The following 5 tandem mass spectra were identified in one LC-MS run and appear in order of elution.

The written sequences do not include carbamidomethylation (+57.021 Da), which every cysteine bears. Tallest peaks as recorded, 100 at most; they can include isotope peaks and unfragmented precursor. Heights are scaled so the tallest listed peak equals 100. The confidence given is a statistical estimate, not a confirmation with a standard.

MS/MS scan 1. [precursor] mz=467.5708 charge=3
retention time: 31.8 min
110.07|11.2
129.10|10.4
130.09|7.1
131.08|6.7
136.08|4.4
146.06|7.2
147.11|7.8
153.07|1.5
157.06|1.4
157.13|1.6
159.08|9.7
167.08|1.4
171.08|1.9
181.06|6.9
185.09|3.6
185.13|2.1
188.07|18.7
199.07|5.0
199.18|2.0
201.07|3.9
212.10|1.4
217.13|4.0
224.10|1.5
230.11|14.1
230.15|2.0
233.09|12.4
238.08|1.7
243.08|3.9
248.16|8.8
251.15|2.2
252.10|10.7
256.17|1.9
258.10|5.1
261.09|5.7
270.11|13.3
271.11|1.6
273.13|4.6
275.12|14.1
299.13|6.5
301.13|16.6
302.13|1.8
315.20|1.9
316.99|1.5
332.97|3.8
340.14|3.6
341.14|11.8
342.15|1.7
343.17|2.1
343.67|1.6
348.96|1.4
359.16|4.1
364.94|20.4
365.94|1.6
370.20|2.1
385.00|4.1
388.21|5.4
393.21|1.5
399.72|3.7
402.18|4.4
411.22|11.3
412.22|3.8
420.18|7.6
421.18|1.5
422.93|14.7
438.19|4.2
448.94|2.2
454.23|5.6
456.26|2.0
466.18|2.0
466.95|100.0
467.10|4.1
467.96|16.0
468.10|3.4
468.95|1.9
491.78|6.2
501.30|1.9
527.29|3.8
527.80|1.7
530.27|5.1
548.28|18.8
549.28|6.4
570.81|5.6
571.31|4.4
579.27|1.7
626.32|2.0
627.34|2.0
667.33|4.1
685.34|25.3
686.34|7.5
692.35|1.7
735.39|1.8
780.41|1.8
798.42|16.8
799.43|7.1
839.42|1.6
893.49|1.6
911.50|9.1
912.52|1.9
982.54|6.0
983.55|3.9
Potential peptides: {"[Acetyl]-MSSAALIHHYTK": "almost certain, 99%"}
Peak identities: 685.34 y5, 548.28 y4, 798.42 y6, 230.11 internal-SAA, 233.09 a2, 411.22 y3, 110.07 imm H, 129.10 y1-H2O, 911.50 y7, 248.16 y2, 147.11 y1, 686.34 y5+i, 146.06 a1, 130.09 y1-NH3, 799.43 y6+i, 549.28 y4+i, 491.78 y8²⁺, 982.54 y8, 261.09 b2, 570.81 y10²⁺, 388.21 internal-IHH, 530.27 y4-H2O, 136.08 imm Y, 402.18 internal-HYT, 571.31 y10²⁺+i, 438.19 internal-HHY, 667.33 y5-H2O, 983.55 y8+i, 243.08 b2-H2O, 412.22 y3+i, 527.29 y9²⁺, 399.72 y6²⁺, 343.17 y5²⁺, 456.26 y7²⁺, 230.15 y2-H2O, 256.17 internal-AAL, 501.30 internal-LIHH, 780.41 y6-H2O, 527.80 y9²⁺+i, 893.49 y7-H2O, 343.67 y5²⁺+i, 393.21 y3-H2O, 212.10 internal-SAA-H2O

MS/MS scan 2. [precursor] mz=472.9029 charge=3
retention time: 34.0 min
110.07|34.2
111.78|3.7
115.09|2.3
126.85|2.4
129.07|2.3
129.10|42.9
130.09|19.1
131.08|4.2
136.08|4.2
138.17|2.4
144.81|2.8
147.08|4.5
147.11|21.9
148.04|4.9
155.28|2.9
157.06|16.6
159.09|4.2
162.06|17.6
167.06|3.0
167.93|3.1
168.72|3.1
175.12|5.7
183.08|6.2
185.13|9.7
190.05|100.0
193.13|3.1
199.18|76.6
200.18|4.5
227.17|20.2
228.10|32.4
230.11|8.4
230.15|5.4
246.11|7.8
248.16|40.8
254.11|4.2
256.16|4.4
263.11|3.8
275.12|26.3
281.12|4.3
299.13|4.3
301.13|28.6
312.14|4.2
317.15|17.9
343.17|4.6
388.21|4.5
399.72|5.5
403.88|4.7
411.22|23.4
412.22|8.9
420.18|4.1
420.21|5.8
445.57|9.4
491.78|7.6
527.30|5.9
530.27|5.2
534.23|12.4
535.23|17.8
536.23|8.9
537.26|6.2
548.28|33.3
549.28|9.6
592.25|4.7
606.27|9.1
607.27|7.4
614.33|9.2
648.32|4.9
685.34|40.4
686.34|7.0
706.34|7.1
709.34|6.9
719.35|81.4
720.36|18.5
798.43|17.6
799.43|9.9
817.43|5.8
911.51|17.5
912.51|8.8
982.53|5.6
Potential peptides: {"[Acetyl]-M[Oxidation]SSAALIHHYTK": "almost certain, 99%"}
Peak identities: 190.05 b1, 199.18 internal-LI-CO, 129.10 y1-H2O, 248.16 y2, 685.34 y5, 110.07 imm H, 548.28 y4, 228.10 internal-SSA-H2O, 301.13 internal-HY, 275.12 internal-HH, 411.22 y3, 147.11 y1, 227.17 internal-LI, 130.09 y1-NH3, 317.15 internal-SSAA, 798.43 y6, 162.06 a1, 911.51 y7, 799.43 y6+i, 185.13 internal-AL, 549.28 y4+i, 614.33 y11²⁺, 912.51 y7+i, 230.11 internal-SAA, 246.11 internal-SSA, 491.78 y8²⁺, 686.34 y5+i, 527.30 y9²⁺, 399.72 y6²⁺, 230.15 y2-H2O, 530.27 y4-H2O, 343.17 y5²⁺, 388.21 internal-IHH, 200.18 internal-LI-CO+i, 256.16 internal-AAL, 136.08 imm Y

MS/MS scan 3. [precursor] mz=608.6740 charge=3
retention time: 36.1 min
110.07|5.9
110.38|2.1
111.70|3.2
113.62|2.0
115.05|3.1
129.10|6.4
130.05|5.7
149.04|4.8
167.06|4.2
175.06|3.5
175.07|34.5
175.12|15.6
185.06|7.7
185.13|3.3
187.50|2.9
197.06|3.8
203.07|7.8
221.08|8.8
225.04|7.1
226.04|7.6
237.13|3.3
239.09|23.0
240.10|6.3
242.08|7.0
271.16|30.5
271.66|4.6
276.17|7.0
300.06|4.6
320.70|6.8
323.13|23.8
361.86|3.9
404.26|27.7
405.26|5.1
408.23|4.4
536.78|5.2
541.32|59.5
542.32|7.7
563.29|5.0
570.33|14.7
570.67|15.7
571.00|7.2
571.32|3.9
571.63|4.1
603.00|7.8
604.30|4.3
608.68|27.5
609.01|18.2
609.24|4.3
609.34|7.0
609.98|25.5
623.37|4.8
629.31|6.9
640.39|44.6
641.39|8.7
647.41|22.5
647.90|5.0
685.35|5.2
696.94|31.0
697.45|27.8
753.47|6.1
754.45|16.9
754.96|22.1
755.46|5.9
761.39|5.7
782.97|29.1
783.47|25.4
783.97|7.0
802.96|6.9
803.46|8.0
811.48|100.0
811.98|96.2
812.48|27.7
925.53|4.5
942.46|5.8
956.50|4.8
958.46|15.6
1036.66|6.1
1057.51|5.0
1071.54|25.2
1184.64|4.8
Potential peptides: {"DSGGDVTRIGLIVHKTR": "almost certain, 99%"}
Peak identities: 811.48 y15²⁺, 811.98 y15²⁺+i, 541.32 y4, 640.39 y5, 175.07 a2, 696.94 y12²⁺, 271.16 y4²⁺, 782.97 y14²⁺, 697.45 y12²⁺+i, 404.26 y3, 812.48 y15²⁺+2i, 608.68 p³⁺, 783.47 y14²⁺+i, 1071.54 b11, 647.41 y11²⁺, 754.96 y13²⁺+i, 609.01 p³⁺+i, 754.45 y13²⁺, 570.67 y16³⁺+i, 958.46 b10, 175.12 y1, 570.33 y16³⁺, 641.39 y5+i, 803.46 y15-NH3²⁺+i, 203.07 b2, 603.00 p-NH3³⁺, 185.06 b2-H2O, 571.00 y16³⁺+2i, 783.97 y14²⁺+2i, 609.34 p³⁺+2i, 276.17 y2, 242.08 b3-H2O, 802.96 y15-NH3²⁺, 320.70 y5²⁺, 753.47 y6, 1036.66 y9, 755.46 y13²⁺+2i, 110.07 imm H, 405.26 y3+i, 623.37 y5-NH3, 1184.64 b12, 271.66 y4²⁺+i, 237.13 internal-VH, 115.05 internal-GG

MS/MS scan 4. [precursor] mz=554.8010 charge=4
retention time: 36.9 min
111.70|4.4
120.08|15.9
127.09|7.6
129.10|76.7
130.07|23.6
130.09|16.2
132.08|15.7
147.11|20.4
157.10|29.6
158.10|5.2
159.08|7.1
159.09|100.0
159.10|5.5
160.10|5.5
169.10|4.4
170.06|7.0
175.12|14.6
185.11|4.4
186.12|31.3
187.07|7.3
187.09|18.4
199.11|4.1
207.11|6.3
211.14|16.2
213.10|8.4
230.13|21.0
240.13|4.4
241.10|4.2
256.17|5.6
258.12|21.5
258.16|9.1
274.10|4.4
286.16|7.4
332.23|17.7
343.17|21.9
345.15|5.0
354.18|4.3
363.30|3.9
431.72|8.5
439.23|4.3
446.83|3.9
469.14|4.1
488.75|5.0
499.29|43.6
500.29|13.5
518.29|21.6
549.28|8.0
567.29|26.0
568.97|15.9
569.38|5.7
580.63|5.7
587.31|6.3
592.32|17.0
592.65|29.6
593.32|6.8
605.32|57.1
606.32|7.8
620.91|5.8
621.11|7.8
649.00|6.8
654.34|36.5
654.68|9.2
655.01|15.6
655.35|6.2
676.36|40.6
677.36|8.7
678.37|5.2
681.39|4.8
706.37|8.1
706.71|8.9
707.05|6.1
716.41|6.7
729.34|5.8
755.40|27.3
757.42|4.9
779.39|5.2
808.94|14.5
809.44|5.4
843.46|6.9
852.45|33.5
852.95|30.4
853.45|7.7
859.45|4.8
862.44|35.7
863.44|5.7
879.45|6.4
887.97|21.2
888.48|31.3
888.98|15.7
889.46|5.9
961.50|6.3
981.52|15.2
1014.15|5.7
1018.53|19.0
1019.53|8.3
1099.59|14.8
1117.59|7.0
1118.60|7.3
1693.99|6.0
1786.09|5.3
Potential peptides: {"QGLSRSLSRNVGVWASGEGKK": "highly likely, 90%"}
Peak identities: 159.09 imm W, 129.10 y1-H2O, 605.32 y6, 676.36 y7, 862.44 y8, 343.17 internal-GVW, 518.29 y5, 147.11 y1, 1018.53 y10, 332.23 y3, 130.09 y1-NH3, 1099.59 b10, 677.36 y7+i, 431.72 y8²⁺, 1019.53 y10+i, 606.32 y6+i, 1118.60 y11+i, 1117.59 y11, 961.50 y9, 587.31 y6-H2O, 863.44 y8+i, 256.17 internal-VGV, 160.10 imm W+i, 274.10 internal-SGE

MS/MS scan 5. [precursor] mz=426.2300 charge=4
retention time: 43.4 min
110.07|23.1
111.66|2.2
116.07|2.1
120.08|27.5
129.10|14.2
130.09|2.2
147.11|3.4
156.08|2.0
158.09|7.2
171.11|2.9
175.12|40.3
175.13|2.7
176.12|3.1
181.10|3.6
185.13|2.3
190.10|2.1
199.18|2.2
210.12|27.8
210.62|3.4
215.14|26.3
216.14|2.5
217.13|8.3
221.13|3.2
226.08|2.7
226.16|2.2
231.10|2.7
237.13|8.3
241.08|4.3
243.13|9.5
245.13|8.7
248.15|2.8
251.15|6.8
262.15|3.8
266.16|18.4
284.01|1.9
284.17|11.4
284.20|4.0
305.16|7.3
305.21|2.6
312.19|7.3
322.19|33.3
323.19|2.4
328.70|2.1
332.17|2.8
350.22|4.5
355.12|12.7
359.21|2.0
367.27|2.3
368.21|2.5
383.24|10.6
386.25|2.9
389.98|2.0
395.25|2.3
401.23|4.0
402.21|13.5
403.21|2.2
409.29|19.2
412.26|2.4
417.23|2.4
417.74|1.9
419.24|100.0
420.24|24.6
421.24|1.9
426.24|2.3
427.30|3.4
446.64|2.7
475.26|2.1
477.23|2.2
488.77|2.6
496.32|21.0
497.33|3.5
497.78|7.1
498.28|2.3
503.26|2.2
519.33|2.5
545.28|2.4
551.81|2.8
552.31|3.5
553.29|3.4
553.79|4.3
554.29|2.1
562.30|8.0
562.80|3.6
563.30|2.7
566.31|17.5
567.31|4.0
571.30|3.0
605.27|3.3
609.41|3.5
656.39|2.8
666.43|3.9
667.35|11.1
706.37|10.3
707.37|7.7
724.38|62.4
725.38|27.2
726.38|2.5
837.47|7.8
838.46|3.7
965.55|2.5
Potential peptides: {"LEEN[Deamidated]LHKLGTFPFR": "highly likely, 95%"}
Peak identities: 419.24 y3, 724.38 y6, 175.12 y1, 322.19 y2, 210.12 y3²⁺, 120.08 imm F, 725.38 y6+i, 215.14 a2, 420.24 y3+i, 110.07 imm H, 266.16 internal-HK, 566.31 y4, 402.21 y3-NH3, 667.35 y5, 706.37 y6-H2O, 243.13 b2, 245.13 internal-FP, 217.13 internal-FP-CO, 837.47 y7, 707.37 y6-H2O+i, 305.16 y2-NH3, 158.09 y1-NH3, 251.15 internal-LH, 567.31 y4+i, 552.31 y9²⁺+i, 210.62 y3²⁺+i, 176.12 y1+i, 171.11 internal-LG, 551.81 y9²⁺, 726.38 y6+2i, 368.21 y9³⁺, 965.55 y8, 216.14 a2+i, 323.19 y2+i, 403.21 y3-NH3+i

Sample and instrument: Sample species: Homo sapiens. Peptides were produced with trypsin as the protease. Ion dissociation was performed by HCD.